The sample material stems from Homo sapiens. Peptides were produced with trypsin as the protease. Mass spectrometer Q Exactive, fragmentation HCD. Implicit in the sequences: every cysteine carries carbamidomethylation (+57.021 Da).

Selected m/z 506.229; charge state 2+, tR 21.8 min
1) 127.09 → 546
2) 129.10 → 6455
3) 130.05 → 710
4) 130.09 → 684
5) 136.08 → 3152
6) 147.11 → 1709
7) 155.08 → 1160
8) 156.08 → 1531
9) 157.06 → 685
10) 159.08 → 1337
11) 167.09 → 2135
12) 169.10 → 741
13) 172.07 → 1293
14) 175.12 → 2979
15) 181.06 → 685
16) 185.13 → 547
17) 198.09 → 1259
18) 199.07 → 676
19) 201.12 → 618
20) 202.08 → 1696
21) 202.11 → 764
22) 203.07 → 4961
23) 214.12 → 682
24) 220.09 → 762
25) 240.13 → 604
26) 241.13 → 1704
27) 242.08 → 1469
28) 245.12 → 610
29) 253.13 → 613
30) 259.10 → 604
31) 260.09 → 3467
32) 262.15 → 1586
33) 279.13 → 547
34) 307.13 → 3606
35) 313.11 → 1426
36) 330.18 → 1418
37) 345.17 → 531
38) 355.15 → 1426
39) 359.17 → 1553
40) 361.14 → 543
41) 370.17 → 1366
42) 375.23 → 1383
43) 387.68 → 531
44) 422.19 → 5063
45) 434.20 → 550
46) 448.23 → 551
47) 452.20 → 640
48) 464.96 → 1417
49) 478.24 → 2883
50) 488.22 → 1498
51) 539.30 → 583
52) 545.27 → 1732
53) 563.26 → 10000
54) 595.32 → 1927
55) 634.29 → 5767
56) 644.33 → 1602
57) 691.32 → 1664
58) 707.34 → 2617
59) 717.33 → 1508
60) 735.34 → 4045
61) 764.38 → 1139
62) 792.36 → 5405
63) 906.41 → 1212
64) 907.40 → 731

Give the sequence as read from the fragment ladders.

With m/z 506.229 and charge 2+, the precursor has a neutral mass of 1010.443 Da.

b-ion ladder, read starting at the N-terminus, from a single proton (1.007):
b? 448.23: +447.22 = unidentified residues
b? 563.26: +115.03 = D
b? 634.29: +71.03 = A
b? 735.34: +101.05 = T
b? 792.36: +57.02 = G
b? 906.41: +114.05 = N
Difference between MH+ less water and the last b ion: 87.03 = S

So far the sequence reads <447.22>DATGNS, with masses in place of the unread parts.

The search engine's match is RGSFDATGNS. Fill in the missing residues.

The gap of 447.22 is RGSF, calculated 447.223.
Peptide mass: 1010.442 Da (calculated).

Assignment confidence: confident, 99%
Labelled peaks: 202.08 y2-H2O | 203.07 y2-NH3 | 220.09 y2 | 259.10 y3-H2O | 260.09 y3-NH3 | 359.17 b7-H2O++ | 361.14 y4-NH3 | 387.68 b8-H2O++ | 448.23 b4 | 563.26 b5 | 634.29 b6 | 707.34 a7 | 717.33 b7-H2O | 735.34 b7 | 792.36 b8 | 906.41 b9